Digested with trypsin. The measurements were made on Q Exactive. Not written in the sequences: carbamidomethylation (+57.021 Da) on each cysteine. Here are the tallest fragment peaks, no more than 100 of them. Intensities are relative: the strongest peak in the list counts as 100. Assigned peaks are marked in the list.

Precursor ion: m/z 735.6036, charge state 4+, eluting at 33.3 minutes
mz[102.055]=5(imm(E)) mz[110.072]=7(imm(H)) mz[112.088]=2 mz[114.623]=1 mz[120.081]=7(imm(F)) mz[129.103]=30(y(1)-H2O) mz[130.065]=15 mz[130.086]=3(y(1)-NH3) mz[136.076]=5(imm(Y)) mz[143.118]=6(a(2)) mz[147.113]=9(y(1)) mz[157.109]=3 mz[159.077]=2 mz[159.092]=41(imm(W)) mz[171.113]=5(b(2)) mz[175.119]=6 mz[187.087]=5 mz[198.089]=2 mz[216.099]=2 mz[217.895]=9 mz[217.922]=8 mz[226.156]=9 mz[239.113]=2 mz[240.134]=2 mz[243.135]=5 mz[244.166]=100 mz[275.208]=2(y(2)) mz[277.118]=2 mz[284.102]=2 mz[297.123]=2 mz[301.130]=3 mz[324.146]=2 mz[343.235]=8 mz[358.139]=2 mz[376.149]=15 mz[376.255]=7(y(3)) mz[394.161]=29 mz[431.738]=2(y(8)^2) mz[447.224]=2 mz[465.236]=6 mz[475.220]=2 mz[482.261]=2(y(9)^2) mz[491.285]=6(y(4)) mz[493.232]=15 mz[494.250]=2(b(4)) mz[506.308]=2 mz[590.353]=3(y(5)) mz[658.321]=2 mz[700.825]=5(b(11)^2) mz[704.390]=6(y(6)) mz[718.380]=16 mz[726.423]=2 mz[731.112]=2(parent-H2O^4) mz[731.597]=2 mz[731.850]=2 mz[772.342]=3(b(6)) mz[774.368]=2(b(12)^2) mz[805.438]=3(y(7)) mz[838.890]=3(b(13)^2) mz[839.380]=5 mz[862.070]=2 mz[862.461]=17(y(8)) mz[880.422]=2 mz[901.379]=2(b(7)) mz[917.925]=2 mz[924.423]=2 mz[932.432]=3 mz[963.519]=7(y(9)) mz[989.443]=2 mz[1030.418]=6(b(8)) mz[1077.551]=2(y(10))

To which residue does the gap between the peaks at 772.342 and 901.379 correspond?
The gap comes to 129.037. The residue that fits is glutamate (E), residue mass 129.043.

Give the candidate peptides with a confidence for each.
VAWHYDEEKIEFEWNTGTNVDTKK [very strong, 99%]

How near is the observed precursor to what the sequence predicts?
The calculated m/z equals 735.6016; accordingly, the error equals +2.7 ppm.